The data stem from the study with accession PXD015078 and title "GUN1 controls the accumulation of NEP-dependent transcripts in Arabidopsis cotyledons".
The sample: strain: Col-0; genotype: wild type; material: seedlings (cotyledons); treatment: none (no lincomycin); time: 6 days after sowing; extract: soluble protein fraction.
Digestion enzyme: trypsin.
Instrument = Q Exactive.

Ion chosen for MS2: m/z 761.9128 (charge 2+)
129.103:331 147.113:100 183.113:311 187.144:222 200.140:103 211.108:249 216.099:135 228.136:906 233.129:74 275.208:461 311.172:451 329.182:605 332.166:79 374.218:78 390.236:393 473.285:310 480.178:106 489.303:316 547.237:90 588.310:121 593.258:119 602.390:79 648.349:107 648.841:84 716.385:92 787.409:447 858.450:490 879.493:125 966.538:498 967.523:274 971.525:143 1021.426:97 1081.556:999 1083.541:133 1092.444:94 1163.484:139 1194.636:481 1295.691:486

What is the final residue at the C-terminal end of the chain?
Lysine, symbol K.

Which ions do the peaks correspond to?
147.113 = y1 | 275.208 = y2 | 390.236 = y3 | 489.303 = y4 | 602.390 = y5 | 879.493 = y7 | 966.538 = y8 | 1081.556 = y9 | 1194.636 = y10 | 1295.691 = y11 | 648.349 = y11^2+ | 228.136 = b2 | 329.182 = b3 | 129.103 = y1-18 | 211.108 = b2-17 | 311.172 = b3-18 | 200.140 = a2 | 216.099 = internal NT

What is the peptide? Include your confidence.
- LNTLDSYNIVDKK (0.99)

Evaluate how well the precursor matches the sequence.
m/z calculated: 761.9092. Resulting error: +4.7 ppm.

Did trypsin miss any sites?
1; cleavage was missed after K12.